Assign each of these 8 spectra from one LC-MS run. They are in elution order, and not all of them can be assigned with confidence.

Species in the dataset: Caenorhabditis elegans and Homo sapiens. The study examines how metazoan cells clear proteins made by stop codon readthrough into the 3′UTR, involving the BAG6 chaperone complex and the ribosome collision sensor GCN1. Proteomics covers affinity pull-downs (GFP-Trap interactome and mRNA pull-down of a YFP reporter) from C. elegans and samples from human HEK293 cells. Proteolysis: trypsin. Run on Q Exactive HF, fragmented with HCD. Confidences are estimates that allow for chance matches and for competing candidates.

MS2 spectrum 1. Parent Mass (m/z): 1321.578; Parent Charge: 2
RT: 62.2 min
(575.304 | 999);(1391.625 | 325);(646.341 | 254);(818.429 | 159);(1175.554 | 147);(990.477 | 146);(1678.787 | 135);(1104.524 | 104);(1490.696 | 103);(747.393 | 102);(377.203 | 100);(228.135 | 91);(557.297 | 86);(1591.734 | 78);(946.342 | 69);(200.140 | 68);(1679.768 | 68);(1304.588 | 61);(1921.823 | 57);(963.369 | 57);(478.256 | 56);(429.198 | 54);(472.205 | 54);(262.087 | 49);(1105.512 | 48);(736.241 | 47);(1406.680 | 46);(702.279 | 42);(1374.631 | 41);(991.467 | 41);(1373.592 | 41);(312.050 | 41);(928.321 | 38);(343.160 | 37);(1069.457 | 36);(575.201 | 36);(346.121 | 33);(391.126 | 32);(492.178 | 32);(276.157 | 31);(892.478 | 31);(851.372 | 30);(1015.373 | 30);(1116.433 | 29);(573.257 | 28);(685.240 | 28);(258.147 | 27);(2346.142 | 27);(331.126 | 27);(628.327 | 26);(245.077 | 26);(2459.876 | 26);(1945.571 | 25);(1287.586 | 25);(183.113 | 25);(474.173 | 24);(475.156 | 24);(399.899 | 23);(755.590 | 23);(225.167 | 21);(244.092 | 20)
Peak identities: y2 +EK = 276.157; y3 +T = 377.203; y4 +T = 478.256; y5 +P = 575.304; y6 +A = 646.341; y7 +T = 747.393; y8 +A = 818.429; y10 +GD = 990.477; y11 +N = 1104.524; y12 +A = 1175.554; y13 +E = 1304.588; y14 +S = 1391.625; y15 +V = 1490.696; y16 +T = 1591.734; y17 +S = 1678.787; b2 +NL = 228.135; b3 +D = 343.160; b4 +E = 472.205; b5 +T = 573.257; b8 +M(ox)NE = 963.369; y2-H2O = 258.147; y5-H2O = 557.297; y6-H2O = 628.327; y13-NH3 = 1287.586; y14-H2O = 1373.592; b6-H2O = 702.279; b8-NH3 = 946.342; a2 = 200.140; NE internal = 244.092; DE internal = 245.077; M(ox)N internal = 262.087; NES internal = 331.126; M(ox)NE internal = 391.126; PTTE internal = 429.198; ETM(ox)N internal = 492.178
Candidates:
1) NLDETM(ox)NESTVSEANGDATAPTTEK isolated at M+1 99%
Bonds covered: 19 of 24
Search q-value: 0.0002

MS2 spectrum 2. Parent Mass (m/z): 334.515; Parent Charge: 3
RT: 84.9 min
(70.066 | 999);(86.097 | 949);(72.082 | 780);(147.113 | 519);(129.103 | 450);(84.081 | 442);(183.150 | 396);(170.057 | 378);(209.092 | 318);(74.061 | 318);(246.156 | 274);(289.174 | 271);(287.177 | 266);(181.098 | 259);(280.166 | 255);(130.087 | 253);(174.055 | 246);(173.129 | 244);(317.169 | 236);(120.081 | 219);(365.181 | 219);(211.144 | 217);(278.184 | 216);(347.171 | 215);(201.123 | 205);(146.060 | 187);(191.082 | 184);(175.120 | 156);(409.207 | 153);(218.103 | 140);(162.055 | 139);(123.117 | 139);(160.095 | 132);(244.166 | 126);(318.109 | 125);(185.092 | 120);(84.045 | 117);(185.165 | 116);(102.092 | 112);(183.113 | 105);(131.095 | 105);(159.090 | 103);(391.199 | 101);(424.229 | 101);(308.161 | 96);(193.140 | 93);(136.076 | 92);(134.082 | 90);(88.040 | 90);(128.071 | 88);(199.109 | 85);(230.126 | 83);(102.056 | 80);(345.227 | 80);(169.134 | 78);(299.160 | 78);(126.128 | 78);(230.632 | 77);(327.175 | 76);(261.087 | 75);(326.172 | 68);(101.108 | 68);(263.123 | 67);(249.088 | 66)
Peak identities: none
Candidates: no peptide assigned

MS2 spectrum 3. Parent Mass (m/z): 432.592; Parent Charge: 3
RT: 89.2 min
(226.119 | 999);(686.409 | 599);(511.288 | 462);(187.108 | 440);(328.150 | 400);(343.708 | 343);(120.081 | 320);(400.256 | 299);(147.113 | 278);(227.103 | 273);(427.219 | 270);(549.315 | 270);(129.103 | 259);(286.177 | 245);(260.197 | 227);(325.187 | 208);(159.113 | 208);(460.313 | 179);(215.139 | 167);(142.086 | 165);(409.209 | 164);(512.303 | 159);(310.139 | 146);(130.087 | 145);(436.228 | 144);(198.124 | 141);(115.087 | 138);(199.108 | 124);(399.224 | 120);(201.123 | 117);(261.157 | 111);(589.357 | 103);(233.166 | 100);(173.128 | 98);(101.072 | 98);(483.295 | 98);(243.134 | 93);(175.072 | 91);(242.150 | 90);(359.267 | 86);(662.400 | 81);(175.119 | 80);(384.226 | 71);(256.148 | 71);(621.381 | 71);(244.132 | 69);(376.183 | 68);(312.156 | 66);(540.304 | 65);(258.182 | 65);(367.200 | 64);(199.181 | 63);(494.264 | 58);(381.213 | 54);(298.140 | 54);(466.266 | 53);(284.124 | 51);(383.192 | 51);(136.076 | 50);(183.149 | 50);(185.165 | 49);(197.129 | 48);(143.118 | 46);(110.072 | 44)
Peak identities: y1 +K = 147.113; y2 +L = 260.197; y3 +V = 359.267; y4 +T = 460.313; y5 +E = 589.357; y6 +P = 686.409; y6 2+ = 343.708; b2 +K(cm)V = 286.177; b4 +PQ = 511.288; b4 2+ = 256.148; y1-H2O = 129.103; y1-NH3 = 130.087; b4-NH3 = 494.264; a1 = 159.113; a2 = 258.182; a4 = 483.295; PET-H2O internal = 310.139; VPQ internal = 325.187; PET internal = 328.150; VPET internal = 427.219; PETVL internal = 540.304; imm. Q = 101.072
Candidates:
1) K(cm)VPQVPETVLK 75%

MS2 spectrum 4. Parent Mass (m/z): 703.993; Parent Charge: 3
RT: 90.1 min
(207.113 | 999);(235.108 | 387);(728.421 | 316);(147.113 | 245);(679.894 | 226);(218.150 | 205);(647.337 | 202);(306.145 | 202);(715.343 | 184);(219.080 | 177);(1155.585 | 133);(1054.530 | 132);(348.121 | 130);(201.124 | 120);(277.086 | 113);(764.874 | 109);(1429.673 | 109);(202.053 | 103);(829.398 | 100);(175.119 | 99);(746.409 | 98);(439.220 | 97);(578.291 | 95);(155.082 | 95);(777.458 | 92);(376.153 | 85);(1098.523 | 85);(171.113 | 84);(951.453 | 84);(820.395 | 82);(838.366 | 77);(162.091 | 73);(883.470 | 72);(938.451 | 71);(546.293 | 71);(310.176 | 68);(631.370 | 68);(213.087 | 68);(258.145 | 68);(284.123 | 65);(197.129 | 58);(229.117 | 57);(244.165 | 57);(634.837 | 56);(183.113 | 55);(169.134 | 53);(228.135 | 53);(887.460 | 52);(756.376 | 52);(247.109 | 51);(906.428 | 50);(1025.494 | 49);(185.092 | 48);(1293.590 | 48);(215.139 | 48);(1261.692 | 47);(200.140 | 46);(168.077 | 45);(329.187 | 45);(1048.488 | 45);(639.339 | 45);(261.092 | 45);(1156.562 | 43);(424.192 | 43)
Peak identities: none
Candidates: no peptide assigned

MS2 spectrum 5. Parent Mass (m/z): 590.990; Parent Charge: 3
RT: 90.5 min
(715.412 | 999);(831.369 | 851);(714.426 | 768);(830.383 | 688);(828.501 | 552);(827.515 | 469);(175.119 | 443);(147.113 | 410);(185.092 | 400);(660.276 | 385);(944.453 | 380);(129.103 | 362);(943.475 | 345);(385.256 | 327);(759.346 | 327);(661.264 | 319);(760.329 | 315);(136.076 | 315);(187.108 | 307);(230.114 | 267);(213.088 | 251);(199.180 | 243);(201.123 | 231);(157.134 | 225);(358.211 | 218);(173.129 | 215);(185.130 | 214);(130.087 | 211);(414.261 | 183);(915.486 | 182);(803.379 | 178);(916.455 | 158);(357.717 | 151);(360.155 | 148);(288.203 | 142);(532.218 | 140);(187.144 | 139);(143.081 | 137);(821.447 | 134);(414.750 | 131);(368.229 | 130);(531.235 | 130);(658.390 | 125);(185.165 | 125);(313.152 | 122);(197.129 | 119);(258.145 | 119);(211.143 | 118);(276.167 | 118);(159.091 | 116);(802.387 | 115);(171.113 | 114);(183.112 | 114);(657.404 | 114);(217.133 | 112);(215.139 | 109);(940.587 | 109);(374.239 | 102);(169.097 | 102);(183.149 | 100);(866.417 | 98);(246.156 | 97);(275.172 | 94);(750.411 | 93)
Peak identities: y1 +R = 175.119; y2 +L = 288.203; y3 +P = 385.256; y5 +SK(cm) = 658.390; y6 +G = 715.412; y6 2+ = 358.211; y7 +I = 828.501; y7 2+ = 414.750; b4 = 531.235; b5 +E = 660.276; b6 +V = 759.346; b7 +A = 830.383; b8 +I = 943.475; y3-NH3 = 368.229; a7 = 802.387; IGS internal = 258.145
Candidates:
1) RVC(cam)DEVAIIGSK(cm)PLR 75%

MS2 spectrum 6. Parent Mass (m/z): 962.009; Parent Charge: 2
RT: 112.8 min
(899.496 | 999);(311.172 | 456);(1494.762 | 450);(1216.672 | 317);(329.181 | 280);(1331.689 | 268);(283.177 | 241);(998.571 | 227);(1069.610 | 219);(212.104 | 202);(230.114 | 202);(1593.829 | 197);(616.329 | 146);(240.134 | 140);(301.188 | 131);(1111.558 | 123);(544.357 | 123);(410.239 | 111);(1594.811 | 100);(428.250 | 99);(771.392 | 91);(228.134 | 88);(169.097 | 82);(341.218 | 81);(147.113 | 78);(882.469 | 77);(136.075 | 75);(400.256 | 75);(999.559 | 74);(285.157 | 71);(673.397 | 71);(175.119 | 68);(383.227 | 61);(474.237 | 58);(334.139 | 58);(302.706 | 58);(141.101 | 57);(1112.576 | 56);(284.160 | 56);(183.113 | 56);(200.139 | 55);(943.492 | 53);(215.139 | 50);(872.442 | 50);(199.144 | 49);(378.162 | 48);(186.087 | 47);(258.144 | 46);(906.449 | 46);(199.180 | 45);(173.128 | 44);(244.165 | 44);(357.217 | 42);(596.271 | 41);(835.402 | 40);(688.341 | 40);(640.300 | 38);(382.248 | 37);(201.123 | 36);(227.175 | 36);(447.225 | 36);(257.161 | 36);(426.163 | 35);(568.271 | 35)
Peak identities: y1 +K = 147.113; y4 +QRL = 544.357; y5 +E = 673.397; y7 +PE = 899.496; y8 +V = 998.571; y9 +A = 1069.610; y10 +F = 1216.672; y11 +D = 1331.689; y12 +Y = 1494.762; y13 +V = 1593.829; b3 +AGT = 230.114; b4 +V = 329.181; b5 +V = 428.250; y7-NH3 = 882.469; b3-H2O = 212.104; b4-H2O = 311.172; b5-H2O = 410.239; b8-H2O = 835.402; a4 = 301.188; a5 = 400.256; TV-CO internal = 173.128; TV-H2O internal = 183.113; VV internal = 199.144; TV internal = 201.123; GTV-H2O internal = 240.134; GTV internal = 258.144; DFA internal = 334.139; GTVV internal = 357.217; YDF internal = 426.163; imm. Y = 136.075
Candidates:
1) AGTVVYDFAVPEEQRLK isolated at M+1 99%
Bonds covered: 11 of 16
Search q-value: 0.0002

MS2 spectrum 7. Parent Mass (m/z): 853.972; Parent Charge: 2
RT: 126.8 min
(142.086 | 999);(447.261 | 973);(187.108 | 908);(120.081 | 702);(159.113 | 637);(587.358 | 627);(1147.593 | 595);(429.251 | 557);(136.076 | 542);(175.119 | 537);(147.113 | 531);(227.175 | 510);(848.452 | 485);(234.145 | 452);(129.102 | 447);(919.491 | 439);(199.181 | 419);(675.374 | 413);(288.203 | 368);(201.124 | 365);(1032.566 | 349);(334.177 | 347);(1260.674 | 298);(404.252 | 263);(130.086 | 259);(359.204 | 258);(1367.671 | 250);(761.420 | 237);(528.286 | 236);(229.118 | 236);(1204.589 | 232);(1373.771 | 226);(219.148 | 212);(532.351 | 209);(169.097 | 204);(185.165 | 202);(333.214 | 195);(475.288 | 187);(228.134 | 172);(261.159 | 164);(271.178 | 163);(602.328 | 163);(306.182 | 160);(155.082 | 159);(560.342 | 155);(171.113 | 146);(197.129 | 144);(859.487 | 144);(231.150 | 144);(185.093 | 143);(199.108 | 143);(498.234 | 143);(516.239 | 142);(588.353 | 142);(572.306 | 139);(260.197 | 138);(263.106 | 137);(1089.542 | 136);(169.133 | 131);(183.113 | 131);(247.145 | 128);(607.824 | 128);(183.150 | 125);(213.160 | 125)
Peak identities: y1 +K = 147.113; y2 +S = 234.145; y3 +V = 333.214; y4 +A = 404.252; y5 +A = 475.288; y9 = 761.420; y10 +S = 848.452; y11 +A = 919.491; y12 +L = 1032.566; y13 +D = 1147.593; y14 +I = 1260.674; y15 +L = 1373.771; b2 +K(cm)F = 334.177; b3 +L = 447.261; b4 +I = 560.342; b5 +D = 675.374; b7 +LA = 859.487; y1-H2O = 129.102; y1-NH3 = 130.086; b3-H2O = 429.251; b11-H2O 2+ = 572.306; b12-H2O 2+ = 607.824; a1 = 159.113; a2 = 306.182; a4 = 532.351; VS-H2O internal = 169.097; AV internal = 171.113; VS internal = 187.108; LI-CO internal = 199.181; ID-CO internal = 201.124; LI internal = 227.175; ID internal = 229.118; FL internal = 261.159; imm. F = 120.081
Candidates:
1) K(cm)FLIDLASGGTAAAVSK 75%

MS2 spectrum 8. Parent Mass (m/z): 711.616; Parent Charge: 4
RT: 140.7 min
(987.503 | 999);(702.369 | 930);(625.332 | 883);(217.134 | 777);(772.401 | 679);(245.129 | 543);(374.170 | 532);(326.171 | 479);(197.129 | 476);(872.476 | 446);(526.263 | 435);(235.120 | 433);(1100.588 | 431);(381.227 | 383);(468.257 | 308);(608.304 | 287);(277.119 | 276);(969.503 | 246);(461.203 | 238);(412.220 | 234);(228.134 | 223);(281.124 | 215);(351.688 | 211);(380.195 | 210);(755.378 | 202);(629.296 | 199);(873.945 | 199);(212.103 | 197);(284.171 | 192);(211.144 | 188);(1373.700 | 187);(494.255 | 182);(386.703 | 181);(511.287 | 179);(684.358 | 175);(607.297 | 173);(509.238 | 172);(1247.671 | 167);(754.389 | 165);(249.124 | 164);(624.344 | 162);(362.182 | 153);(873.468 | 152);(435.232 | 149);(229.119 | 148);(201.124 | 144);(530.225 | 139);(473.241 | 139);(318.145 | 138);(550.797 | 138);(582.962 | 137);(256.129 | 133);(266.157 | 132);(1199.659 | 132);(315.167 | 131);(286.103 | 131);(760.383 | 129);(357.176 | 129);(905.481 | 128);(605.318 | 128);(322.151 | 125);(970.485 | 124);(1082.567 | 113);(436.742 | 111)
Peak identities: y2 +HK = 284.171; y3 +P = 381.227; y4 +S = 468.257; y5 +H = 605.318; y6 +P = 702.369; y6 2+ = 351.688; y8 +GL = 872.476; y8 2+ = 436.742; y9 +N(deam) = 987.503; y9 2+ = 494.255; y10 +I = 1100.588; y10 2+ = 550.797; y11 +V = 1199.659; y16 2+ = 873.945; y16 3+ = 582.962; b2 +NP = 212.103; b5 +SVQ = 526.263; b6 +V = 625.332; b7 +F = 772.401; y6-H2O = 684.358; y9-NH3 = 970.485; y10-H2O = 1082.567; b3-H2O = 281.124; b4-H2O = 380.195; b5-NH3 = 509.238; b6-NH3 = 608.304; b7-H2O = 754.389; b7-NH3 = 755.378; PV internal = 197.129; VE-CO internal = 201.124; LP internal = 211.144; FP-CO internal = 217.134; VQ internal = 228.134; VE internal = 229.119; PH internal = 235.120; FP internal = 245.129; FE-CO internal = 249.124; FE internal = 277.119; SVQ internal = 315.167; PHS internal = 322.151; PVE internal = 326.171; EPF internal = 374.170; PSVQ internal = 412.220; PFES internal = 461.203; FPVE internal = 473.241; PSVQV internal = 511.287
Candidates:
1) NPSVQVFPVEPFESSVIN(deam)GLPHSPHK 99%
Bonds covered: 14 of 25
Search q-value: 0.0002